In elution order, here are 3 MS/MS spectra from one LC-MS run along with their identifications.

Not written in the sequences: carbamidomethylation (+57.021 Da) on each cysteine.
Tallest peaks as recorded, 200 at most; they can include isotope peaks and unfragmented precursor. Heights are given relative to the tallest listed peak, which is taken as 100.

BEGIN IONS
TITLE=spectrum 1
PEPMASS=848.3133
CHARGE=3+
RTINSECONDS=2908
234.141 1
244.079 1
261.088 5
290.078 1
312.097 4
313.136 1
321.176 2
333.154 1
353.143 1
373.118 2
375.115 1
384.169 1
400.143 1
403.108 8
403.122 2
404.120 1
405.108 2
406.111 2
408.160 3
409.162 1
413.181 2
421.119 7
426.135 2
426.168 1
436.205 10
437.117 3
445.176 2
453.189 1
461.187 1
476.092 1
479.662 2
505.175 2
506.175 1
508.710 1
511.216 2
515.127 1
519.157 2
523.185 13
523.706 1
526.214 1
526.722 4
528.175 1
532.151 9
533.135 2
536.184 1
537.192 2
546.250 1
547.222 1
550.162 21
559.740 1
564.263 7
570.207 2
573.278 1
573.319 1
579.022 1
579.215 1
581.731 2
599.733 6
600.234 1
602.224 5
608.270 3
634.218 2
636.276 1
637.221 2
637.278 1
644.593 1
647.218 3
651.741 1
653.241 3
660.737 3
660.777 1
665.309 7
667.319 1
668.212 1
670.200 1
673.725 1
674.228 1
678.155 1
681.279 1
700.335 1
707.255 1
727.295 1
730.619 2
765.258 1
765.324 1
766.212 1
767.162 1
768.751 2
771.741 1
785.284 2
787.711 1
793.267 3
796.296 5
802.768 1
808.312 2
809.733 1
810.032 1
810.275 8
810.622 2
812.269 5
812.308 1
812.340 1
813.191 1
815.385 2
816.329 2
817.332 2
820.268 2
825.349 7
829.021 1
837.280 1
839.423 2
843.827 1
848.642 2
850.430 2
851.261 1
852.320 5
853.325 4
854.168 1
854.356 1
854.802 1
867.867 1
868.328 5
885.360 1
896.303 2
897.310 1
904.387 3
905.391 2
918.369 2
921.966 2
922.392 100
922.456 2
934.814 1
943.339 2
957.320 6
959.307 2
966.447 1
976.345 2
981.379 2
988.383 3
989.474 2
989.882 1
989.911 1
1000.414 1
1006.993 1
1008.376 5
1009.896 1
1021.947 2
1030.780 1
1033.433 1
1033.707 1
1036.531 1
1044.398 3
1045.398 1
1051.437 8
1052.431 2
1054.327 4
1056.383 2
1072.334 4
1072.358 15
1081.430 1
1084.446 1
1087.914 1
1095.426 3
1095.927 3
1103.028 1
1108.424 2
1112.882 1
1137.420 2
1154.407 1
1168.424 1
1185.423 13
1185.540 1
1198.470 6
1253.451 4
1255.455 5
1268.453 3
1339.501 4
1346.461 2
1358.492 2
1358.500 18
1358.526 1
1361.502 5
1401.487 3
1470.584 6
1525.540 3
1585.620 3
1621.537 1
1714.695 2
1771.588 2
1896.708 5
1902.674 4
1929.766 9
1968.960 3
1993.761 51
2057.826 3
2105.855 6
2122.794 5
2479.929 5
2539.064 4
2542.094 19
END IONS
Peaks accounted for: 234.141 is y2; 321.176 is y3; 436.205 is y4; 564.263 is y5; 665.309 is y6; 333.154 is y6 2+; 825.349 is y7; 413.181 is y7 2+; 922.392 is y8; 1051.437 is y9; 526.214 is y9 2+; 1198.470 is y10; 599.733 is y10 2+; 1358.500 is y11; 1896.708 is y15; 1993.761 is y16; 2122.794 is y17; 290.078 is b2; 421.119 is b3; 550.162 is b4; 647.218 is b5; 810.275 is b6; 957.320 is b7; 1072.334 is b8; 1185.423 is b9; 1621.537 is b12; 546.250 is y5-H2O; 808.312 is y7-NH3; 904.387 is y8-H2O; 453.189 is y8-NH3 2+; 1033.433 is y9-H2O; 727.295 is y12-H2O 2+; 785.284 is y13-NH3 2+; 1929.766 is y16-CH4SO; 988.383 is y16-H2O 2+; 403.108 is b3-H2O; 532.151 is b4-H2O; 1054.327 is b8-H2O; 261.088 is int ME; 408.160 is int PYM[Oxidation]; 426.135 is int YM[Oxidation]D; 437.117 is int CM[Oxidation]E; 523.185 is int PYM[Oxidation]D; 536.184 is int M[Oxidation]DLC; 602.224 is int PCTQD; 796.296 is int PYM[Oxidation]DLC; 409.162 is int PYM[Oxidation] isotope; 600.234 is y10 2+ isotope; 905.391 is y8-H2O isotope
Interpretation: ECMEPYM[Oxidation]DLCM[Oxidation]EPCTQDSSK
Confidence: firm
Also possible: n/a
Mods: oxidation on M7 and oxidation on M11 | Bonds covered: 17 of 19 | Residues the ladder does not order: E1-C2, S19-K20

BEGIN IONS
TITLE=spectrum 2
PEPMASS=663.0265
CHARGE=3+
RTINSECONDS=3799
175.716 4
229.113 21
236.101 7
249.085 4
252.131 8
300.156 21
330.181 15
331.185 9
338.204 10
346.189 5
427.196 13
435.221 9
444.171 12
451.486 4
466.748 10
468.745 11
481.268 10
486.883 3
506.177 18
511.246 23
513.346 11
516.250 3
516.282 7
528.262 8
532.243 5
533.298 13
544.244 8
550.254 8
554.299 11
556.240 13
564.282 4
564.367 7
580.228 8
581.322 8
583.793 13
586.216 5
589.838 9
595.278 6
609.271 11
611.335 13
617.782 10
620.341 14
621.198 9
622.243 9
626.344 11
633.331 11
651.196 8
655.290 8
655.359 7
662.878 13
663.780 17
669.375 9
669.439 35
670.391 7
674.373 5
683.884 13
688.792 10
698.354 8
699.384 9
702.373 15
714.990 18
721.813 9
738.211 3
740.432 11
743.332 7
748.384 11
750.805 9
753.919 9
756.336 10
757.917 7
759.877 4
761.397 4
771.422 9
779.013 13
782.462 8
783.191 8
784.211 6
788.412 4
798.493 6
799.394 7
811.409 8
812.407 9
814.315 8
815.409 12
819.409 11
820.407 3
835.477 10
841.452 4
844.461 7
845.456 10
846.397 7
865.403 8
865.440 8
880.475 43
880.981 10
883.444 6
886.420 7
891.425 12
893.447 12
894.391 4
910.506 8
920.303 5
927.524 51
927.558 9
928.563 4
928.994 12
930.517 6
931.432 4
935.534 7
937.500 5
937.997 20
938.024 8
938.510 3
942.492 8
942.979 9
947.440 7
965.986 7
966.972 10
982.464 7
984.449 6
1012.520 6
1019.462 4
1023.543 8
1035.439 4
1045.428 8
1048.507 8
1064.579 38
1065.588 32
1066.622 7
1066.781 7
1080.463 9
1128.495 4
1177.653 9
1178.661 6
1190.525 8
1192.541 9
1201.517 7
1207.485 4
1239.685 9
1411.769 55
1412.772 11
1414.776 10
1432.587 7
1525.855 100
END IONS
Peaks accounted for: 513.346 is y5; 669.439 is y6; 798.493 is y7; 927.524 is y8; 1064.579 is y9; 1177.653 is y10; 1411.769 is y12; 844.461 is y14 2+; 937.500 is y16 2+; 300.156 is b3; 910.506 is y8-NH3; 753.919 is y13-H2O 2+; 928.994 is y16-NH3 2+; 435.221 is int AYIS; 1065.588 is y9 isotope; 1178.661 is y10 isotope; 1412.772 is y12 isotope
Interpretation: LDAYISFIHEERPGLVK
Confidence: good
Also possible: n/a
Mods: none | Bonds covered: 9 of 16 | Residues the ladder does not order: D2-A3, Y4-I5, S6-F7, P13-K17

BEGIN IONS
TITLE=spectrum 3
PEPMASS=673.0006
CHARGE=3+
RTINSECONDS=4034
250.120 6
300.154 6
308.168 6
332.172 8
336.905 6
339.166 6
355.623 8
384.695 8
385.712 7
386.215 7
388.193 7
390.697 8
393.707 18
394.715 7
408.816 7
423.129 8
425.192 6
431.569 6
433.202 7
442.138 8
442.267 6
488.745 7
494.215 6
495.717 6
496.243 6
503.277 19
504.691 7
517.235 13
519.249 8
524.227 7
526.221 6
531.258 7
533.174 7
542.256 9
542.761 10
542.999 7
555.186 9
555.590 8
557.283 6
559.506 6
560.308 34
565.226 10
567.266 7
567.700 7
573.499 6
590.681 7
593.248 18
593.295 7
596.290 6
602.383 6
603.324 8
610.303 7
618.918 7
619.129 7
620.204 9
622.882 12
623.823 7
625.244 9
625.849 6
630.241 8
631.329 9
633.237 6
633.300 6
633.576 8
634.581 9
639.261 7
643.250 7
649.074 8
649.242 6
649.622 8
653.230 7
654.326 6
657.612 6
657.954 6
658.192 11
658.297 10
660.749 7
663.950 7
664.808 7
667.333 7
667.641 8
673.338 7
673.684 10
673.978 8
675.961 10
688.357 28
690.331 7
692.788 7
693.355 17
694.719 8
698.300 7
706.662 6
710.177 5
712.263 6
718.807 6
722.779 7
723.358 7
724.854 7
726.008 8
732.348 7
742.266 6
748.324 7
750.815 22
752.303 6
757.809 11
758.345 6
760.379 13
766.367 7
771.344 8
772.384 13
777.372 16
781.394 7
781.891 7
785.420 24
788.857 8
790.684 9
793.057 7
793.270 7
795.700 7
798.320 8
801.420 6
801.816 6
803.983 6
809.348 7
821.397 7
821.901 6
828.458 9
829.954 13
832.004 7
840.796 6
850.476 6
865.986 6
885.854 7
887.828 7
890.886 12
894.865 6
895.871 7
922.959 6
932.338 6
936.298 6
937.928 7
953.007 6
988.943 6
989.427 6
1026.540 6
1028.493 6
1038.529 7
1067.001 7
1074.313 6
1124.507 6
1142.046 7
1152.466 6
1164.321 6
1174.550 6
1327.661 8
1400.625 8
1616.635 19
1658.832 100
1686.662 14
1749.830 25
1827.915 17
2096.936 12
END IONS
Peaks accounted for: 503.277 is y5; 560.308 is y6; 688.357 is y7; 785.420 is y8; 1028.493 is y10; 1327.661 is y12; 781.394 is y14 2+; 1658.832 is y15; 922.959 is y16 2+; 690.331 is b6; 384.695 is y8-NH3 2+; 772.384 is y14-H2O 2+; 821.397 is y15-NH3 2+; 1827.915 is y16-NH3; 777.372 is b14-H2O 2+; 667.333 is precursor-NH3 3+; 300.154 is int DAL; 332.172 is int PPH; 760.379 is int PPHWLE; 781.891 is y14 2+ isotope; 821.901 is y15-NH3 2+ isotope
Interpretation: ATWPPHWLENPQGGDALK
Confidence: good
Also possible: n/a
Mods: none | Bonds covered: 9 of 17 | Residues the ladder does not order: A1-T2, P5-H6, W7-L8, E9-N10, G14-K18

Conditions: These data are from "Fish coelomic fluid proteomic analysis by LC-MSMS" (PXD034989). Peptides were produced with trypsin as the protease. Which instrument? timsTOF Pro.